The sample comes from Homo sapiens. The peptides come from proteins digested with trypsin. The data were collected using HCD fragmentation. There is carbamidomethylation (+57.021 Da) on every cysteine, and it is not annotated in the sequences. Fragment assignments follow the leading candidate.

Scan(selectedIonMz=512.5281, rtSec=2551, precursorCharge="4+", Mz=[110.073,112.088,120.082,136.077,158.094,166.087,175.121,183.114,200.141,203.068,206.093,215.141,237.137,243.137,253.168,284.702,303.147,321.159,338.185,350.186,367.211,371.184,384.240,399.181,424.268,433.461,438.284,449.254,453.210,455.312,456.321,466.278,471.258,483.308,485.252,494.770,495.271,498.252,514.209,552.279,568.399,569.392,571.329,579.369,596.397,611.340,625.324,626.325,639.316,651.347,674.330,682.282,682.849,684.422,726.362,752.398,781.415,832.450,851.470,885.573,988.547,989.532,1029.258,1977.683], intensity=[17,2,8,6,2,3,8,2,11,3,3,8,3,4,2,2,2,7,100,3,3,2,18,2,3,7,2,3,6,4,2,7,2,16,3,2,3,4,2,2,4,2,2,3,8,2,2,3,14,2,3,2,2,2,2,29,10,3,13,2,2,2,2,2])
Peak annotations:
ion	m/z
imm. H	110.073
imm. R-NH3	112.088
imm. F	120.082
imm. Y	136.077
y(1)-NH3	158.094
y(1)	175.121
int(SD)	203.068
int(HV)	237.137
y(2)-NH3	321.159
y(2)	338.185
int(GGFH)	399.181
y(3)	453.210
y(8)++	494.770
y(4)	552.279
y(11)++	625.324
y(5)	639.316
y(12)-NH3++	674.330
y(12)++	682.849
y(13)++	726.362
y(6)	752.398
y(7)	851.470
Shortlist:
#1 [Carbamyl]-LVKVLSDGGFHVLSVDYR, strong, 90%
Modified residues: carbamylation on the N-terminus | Elemental formula: C93H147N25O27 | Monoisotopic mass: 2046.0898 Da | Matched intensity: 57% | Cleavages seen: 11 of 17 | Organism: Homo sapiens | Measured neutral mass: 2046.083 Da